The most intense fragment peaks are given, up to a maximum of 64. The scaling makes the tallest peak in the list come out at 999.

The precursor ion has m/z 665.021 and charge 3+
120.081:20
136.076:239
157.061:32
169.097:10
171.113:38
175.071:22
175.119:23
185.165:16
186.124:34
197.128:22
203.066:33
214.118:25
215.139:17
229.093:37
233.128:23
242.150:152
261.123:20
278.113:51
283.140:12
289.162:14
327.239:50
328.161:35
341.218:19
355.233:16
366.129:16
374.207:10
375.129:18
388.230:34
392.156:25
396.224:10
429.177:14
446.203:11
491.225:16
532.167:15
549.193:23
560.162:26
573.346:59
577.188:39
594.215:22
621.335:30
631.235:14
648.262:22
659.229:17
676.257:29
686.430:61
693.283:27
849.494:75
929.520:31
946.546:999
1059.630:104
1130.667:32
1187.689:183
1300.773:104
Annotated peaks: y1 (175.12), y2 (289.16), y3 (388.23), y4 (573.35), y5 (686.43), y6 (849.49), y7 (946.55), y8 (1059.63), y9 (1130.67), y10 (1187.69), y11 (1300.77), b2 (203.07), b3 (366.13), b5 (594.22), b6 (693.28), y7-NH3 (929.52), b5-NH3 (577.19), b6-NH3 (676.26), a2 (175.07), internal IG (171.11), internal NV-CO (186.12), internal NV (214.12), internal NN (229.09), internal PY-CO (233.13), internal IGA (242.15), internal PY (261.12), internal YN (278.11), internal NNV (328.16), internal VIGA (341.22), internal IGAL (355.23), internal LPY (374.21), internal YNN (392.16), internal YNNV (491.23), Y immonium (136.08)
Proposed peptide: SDYNNVIGALPYLK[Carbamidomethyl]VNR - highly likely, 90%
Mods: carbamidomethylation on K14
Elemental formula: C89H141N25O27
Intensity explained: 87%
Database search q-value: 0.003
Neutral mass: 1992.041 Da

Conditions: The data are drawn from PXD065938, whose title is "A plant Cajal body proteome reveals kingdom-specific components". Source organism: Nicotiana benthamiana. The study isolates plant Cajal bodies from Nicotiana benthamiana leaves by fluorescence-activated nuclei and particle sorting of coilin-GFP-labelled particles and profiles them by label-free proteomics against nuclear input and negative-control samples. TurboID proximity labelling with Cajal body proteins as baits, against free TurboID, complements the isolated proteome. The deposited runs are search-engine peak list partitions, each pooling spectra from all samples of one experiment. Sample conditions: material: leaf; extract: streptavidin-enriched biotinylated proteins; treatment: biotin labelling; method: Q Exactive HF, top7; pooled peak list. Digested with trypsin. Fragment m/z values are singly charged equivalents where a charge could be assigned, and as recorded otherwise.